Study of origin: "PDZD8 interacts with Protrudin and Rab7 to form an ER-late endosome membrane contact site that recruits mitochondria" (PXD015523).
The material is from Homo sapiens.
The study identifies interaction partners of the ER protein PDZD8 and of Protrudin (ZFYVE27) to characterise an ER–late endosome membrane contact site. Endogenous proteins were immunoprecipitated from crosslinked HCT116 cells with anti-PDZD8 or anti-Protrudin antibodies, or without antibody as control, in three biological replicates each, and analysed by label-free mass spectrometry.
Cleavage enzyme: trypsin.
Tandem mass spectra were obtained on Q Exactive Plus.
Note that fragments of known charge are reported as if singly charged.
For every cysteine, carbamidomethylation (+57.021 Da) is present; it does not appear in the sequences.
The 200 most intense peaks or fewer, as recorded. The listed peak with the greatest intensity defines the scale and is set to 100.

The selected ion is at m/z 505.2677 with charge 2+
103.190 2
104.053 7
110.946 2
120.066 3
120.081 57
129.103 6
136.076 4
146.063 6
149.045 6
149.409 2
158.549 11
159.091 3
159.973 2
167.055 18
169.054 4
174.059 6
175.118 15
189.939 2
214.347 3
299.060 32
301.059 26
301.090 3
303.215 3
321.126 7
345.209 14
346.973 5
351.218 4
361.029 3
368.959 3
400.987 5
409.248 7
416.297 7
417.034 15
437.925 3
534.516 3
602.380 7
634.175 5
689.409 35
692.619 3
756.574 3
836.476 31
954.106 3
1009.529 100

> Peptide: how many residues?
Number of residues: 7.

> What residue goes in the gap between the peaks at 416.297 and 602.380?
The gap comes to 186.083. The residue that fits is tryptophan (W), residue mass 186.079.

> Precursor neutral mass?
Taking the proton mass 1.00728 off the m/z and then multiplying by 2 gives 1008.521 Da.

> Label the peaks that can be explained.
* 175.12 = y1
* 303.22 = y2
* 416.30 = y3
* 602.38 = y4
* 689.41 = y5
* 345.21 = y5^2
* 836.48 = y6
* 174.06 = b1
* 321.13 = b2
* 146.06 = a1
* 1009.53 = precursor
* 104.05 = Imm-M
* 120.08 = Imm-F
* 159.09 = Imm-W

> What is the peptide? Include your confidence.
* (+42.01)-MFSWLKR (high)

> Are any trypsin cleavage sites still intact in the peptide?
1 skipped, after K6.